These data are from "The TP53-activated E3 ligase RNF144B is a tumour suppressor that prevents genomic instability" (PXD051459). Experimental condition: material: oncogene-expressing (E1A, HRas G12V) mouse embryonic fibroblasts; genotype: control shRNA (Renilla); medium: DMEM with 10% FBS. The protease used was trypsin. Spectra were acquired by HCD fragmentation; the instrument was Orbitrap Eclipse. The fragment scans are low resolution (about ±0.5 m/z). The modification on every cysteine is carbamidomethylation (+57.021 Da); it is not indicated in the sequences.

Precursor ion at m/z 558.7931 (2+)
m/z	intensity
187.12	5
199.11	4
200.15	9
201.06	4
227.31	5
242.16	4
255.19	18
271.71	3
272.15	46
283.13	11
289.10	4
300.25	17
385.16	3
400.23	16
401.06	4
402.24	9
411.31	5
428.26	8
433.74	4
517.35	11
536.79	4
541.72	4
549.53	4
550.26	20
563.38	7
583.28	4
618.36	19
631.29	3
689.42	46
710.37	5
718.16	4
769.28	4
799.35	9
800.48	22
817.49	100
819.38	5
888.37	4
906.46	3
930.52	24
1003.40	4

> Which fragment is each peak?
289.10 -> y2; 402.24 -> y3; 517.35 -> y4; 618.36 -> y5; 689.42 -> y6; 817.49 -> y7; 930.52 -> y8; 300.25 -> b2; 428.26 -> b3; 385.16 -> y3-NH3; 799.35 -> y7-H2O; 283.13 -> b2-NH3; 411.31 -> b3-NH3; 583.28 -> b5-NH3; 272.15 -> a2; 400.23 -> a3; 800.48 -> a7 or y7-NH3

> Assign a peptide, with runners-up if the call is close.
WLQATDLNR
ID confidence: near certain, 99%